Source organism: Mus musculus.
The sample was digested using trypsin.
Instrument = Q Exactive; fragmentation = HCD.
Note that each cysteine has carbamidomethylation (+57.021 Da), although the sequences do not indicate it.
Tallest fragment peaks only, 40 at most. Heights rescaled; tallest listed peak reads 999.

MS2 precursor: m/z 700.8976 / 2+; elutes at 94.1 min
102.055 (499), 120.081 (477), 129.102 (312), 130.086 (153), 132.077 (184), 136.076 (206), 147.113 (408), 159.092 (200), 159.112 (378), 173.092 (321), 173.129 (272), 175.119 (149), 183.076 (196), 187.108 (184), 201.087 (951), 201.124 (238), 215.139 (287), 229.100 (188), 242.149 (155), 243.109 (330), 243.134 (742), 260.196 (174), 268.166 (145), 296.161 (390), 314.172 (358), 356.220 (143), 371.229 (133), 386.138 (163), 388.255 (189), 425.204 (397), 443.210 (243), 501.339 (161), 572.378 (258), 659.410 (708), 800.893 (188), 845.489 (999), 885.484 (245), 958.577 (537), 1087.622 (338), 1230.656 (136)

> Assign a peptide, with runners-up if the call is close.
EALELWSALQLK
Confidence: confident
Alternatives: none in contention

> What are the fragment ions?
* 102.06 = a1
* 129.10 = y1-H2O
* 130.09 = y1-NH3
* 147.11 = y1
* 159.09 = imm(W)
* 173.09 = a2
* 183.08 = b2-H2O
* 201.09 = b2
* 215.14 = internal-LE-CO
* 242.15 = internal-LQ
* 243.13 = internal-LE
* 260.20 = y2
* 296.16 = b3-H2O
* 314.17 = b3
* 356.22 = internal-LEL
* 371.23 = y3-NH3
* 388.26 = y3
* 425.20 = b4-H2O
* 443.21 = b4
* 501.34 = y4
* 572.38 = y5
* 659.41 = y6
* 845.49 = y7
* 958.58 = y8
* 1087.62 = y9

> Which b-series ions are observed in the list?
b2, b3 and b4.

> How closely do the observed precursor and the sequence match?
Referenced to the computed m/z of 700.8928, the error is +6.8 ppm.

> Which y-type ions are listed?
y1, y2, y3, y4, y5, y6, y7, y8 and y9.

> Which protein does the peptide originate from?
Ketosamine-3-kinase (Fn3krp, Q8K274), residues 188 to 199.